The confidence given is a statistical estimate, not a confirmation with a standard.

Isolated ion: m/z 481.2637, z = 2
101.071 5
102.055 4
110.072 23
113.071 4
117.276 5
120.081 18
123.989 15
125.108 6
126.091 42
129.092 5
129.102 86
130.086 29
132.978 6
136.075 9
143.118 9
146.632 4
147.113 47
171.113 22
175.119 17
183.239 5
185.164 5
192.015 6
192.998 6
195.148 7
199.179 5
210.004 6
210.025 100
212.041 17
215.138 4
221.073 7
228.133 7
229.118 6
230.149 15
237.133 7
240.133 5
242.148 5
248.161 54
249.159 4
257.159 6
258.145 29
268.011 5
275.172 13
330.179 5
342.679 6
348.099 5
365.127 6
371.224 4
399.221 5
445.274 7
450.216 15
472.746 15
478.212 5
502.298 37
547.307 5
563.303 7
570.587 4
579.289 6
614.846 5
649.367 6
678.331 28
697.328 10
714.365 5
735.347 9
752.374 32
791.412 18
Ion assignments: {"y1-H2O": 129.102, "y1-NH3": 130.086, "a1": 143.118, "y1": 147.113, "b1": 171.113, "y2-H2O": 230.149, "y2": 248.161, "a3": 371.224, "b3": 399.221, "y4": 450.216, "parent-NH3++": 472.746, "y5": 563.303, "y6": 678.331, "b6": 714.365, "y7": 791.412}
Ranked matches: {"[Acetyl]-KLDLSDTK": "strong, 90%"}
Mods: acetylation on the N-terminus; Precursor error: +0.1 ppm; Matched intensity: 39%; Bond coverage: 6 of 7; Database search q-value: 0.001; Neutral mass: 960.513 Da; Residues whose order the peaks leave open: S5-D6

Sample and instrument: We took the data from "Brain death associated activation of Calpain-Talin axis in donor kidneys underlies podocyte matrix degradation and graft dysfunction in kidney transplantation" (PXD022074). Sample from Homo sapiens. Sample conditions: run type: fraction series; material: kidney cortex biopsy, pooled; fraction: gel slice 17. Peptides were produced with trypsin as the protease. Recorded on Q Exactive HF.